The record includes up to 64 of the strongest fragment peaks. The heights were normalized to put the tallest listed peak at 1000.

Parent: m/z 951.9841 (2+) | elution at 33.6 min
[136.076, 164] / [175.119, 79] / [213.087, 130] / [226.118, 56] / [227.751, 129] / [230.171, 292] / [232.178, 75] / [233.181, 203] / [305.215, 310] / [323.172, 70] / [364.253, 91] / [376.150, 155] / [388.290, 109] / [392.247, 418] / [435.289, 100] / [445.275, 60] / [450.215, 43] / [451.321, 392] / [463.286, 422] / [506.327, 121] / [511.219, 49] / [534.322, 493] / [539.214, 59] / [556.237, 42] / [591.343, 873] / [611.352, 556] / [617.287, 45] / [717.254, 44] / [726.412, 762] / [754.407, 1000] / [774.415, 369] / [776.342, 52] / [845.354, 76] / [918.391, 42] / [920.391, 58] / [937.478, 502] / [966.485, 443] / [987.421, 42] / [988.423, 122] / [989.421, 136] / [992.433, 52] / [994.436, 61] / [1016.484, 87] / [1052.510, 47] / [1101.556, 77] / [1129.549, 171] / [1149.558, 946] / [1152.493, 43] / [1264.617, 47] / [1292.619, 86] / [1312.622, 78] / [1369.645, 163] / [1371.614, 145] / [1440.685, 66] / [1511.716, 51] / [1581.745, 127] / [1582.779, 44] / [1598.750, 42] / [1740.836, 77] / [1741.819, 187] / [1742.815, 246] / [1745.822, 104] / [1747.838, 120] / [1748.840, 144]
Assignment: [TMTpro]-SAAGYPDYYC[Carbamidomethyl]K[TMTpro]
Conf.: 99%
Modifications: a TMTpro tag on the N-terminus, carbamidomethylation on C10 and a TMTpro tag on K11 | Matched intensity: 74% | Bond coverage: 10 of 10 | Organism: Homo sapiens | Neutral mass: 1901.954 Da | Order not fixed by the main ion series: none
Peaks accounted for:
[136.076, 164] (imm Y) / [175.119, 79] (n/a) / [213.087, 130] (internal PD) / [226.118, 56] (n/a) / [227.751, 129] (n/a) / [230.171, 292] (n/a) / [232.178, 75] (n/a) / [233.181, 203] (n/a) / [305.215, 310] (intact tag) / [323.172, 70] (n/a) / [364.253, 91] (a1) / [376.150, 155] (internal YPD) / [388.290, 109] (n/a) / [392.247, 418] (b1) / [435.289, 100] (a2) / [445.275, 60] (b2-H2O) / [450.215, 43] (n/a) / [451.321, 392] (y1) / [463.286, 422] (b2) / [506.327, 121] (a3) / [511.219, 49] (n/a) / [534.322, 493] (b3) / [539.214, 59] (internal YPDY) / [556.237, 42] (n/a) / [591.343, 873] (b4) / [611.352, 556] (y2) / [617.287, 45] (n/a) / [717.254, 44] (n/a) / [726.412, 762] (a5) / [754.407, 1000] (b5) / [774.415, 369] (y3) / [776.342, 52] (n/a) / [845.354, 76] (n/a) / [918.391, 42] (n/a) / [920.391, 58] (n/a) / [937.478, 502] (y4) / [966.485, 443] (b7) / [987.421, 42] (n/a) / [988.423, 122] (n/a) / [989.421, 136] (n/a) / [992.433, 52] (n/a) / [994.436, 61] (n/a) / [1016.484, 87] (n/a) / [1052.510, 47] (y5) / [1101.556, 77] (a8) / [1129.549, 171] (b8) / [1149.558, 946] (y6) / [1152.493, 43] (n/a) / [1264.617, 47] (a9) / [1292.619, 86] (b9) / [1312.622, 78] (y7) / [1369.645, 163] (y8) / [1371.614, 145] (n/a) / [1440.685, 66] (y9) / [1511.716, 51] (y10) / [1581.745, 127] (n/a) / [1582.779, 44] (n/a) / [1598.750, 42] (n/a) / [1740.836, 77] (n/a) / [1741.819, 187] (n/a) / [1742.815, 246] (n/a) / [1745.822, 104] (n/a) / [1747.838, 120] (n/a) / [1748.840, 144] (n/a)

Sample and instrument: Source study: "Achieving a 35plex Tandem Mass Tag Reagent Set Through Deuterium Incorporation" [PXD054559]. The sample was prepared from Homo sapiens. Sample details: material: cells. Digested with trypsin. Fragmentation = HCD.